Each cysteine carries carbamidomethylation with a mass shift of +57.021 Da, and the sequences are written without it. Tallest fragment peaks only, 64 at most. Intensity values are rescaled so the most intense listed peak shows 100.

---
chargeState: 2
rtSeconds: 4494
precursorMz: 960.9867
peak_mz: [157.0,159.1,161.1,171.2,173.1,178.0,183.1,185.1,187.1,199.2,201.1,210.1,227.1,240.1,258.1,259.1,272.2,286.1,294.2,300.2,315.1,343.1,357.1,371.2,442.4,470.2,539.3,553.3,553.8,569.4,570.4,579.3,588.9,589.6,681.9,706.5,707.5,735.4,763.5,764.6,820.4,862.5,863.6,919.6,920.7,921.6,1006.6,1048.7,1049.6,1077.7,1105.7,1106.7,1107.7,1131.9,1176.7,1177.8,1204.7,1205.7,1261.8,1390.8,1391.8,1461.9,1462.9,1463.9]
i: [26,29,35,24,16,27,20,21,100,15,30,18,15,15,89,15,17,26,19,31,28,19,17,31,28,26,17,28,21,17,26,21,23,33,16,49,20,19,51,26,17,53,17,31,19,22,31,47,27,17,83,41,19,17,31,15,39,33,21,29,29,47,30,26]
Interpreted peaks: y2 161.1; b3 286.1; b5 470.2; b6 569.4; b7 706.5; b8 763.5; b9 862.5; b10 919.6; b11 1048.7; b12 1105.7; b13 1204.7; b14 1261.8; b15 1390.8; b16 1461.9; y3-H2O 272.2; a3 258.1; a5 442.4; a8 735.4; a12 1077.7; b7 isotope 707.5; b8 isotope 764.6; b9 isotope 863.6; b10 isotope 920.7; b11 isotope 1049.6; b12 isotope 1106.7; b13 isotope 1205.7; b15 isotope 1391.8; b16 isotope 1462.9
Sequences that fit:
#1 VGEAIVHGVGEGVGEALGEAA (very strong, 99%)
Chemical formula: C82H133N23O30
Error: -0.0 ppm
Precursor neutral mass: 1919.959 Da
Termini: one end was not made by the enzyme
Residues the ladder does not order: V1-E3, A4-I5, L17-E19

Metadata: Proteolysis was carried out with trypsin. MS2 fragmentation method: HCD. Low-resolution MS/MS; allow 0.5 m/z on fragment masses.